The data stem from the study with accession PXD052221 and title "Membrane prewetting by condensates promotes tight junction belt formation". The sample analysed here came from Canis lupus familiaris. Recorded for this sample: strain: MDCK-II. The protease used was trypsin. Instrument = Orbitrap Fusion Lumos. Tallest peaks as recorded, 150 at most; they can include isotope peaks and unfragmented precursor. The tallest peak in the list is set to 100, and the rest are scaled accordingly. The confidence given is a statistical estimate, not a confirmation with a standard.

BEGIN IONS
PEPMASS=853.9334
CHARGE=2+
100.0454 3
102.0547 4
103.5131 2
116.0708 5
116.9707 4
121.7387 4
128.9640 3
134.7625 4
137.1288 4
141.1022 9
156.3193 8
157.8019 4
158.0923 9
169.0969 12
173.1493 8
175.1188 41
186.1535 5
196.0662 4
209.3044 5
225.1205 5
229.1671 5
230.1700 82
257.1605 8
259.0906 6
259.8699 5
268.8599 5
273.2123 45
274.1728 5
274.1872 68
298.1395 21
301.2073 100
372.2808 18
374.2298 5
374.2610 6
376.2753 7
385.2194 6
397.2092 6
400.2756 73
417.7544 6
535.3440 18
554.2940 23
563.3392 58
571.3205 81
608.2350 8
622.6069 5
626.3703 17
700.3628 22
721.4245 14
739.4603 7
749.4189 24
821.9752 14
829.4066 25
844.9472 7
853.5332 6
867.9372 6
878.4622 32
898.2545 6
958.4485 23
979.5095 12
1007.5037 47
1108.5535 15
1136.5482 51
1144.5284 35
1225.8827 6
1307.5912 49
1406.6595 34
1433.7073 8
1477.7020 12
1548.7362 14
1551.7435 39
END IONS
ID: (tmt)-AVYWEEEPAEVR
Probability: 0.99
Also possible: -
Chemical formula: C75[13C]4H116N17[15N]O24
Calculated monoisotopic mass: 1705.8514 Da
Mass error: +0.5 ppm
Explained intensity: 81%
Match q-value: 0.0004
Precursor neutral mass: 1705.852 Da
Fragment matches:
ion	m/z
y(1)	175.1188
y(2)	274.1872
y(5)	571.3205
y(6)	700.3628
y(7)	829.4066
y(8)	958.4485
y(9)	1144.5284
y(10)	1307.5912
y(11)	1406.6595
b(1)	301.2073
b(2)	400.2756
b(3)	563.3392
b(4)	749.4189
b(5)	878.4622
b(6)	1007.5037
b(7)	1136.5482
y(1)-NH3	158.0923
y(2)-NH3	257.1605
y(3)-H2O	385.2194
y(5)-NH3	554.2940
a(1)	273.2123
a(2)	372.2808
a(3)	535.3440
a(4)	721.4245
a(6)	979.5095
a(7)	1108.5535
PA-CO internal	141.1022
PA internal	169.0969
EE internal	259.0906
EPA internal	298.1395
PAEV internal	397.2092
YWEE internal	608.2350
imm E	102.0547
tag ion	230.1700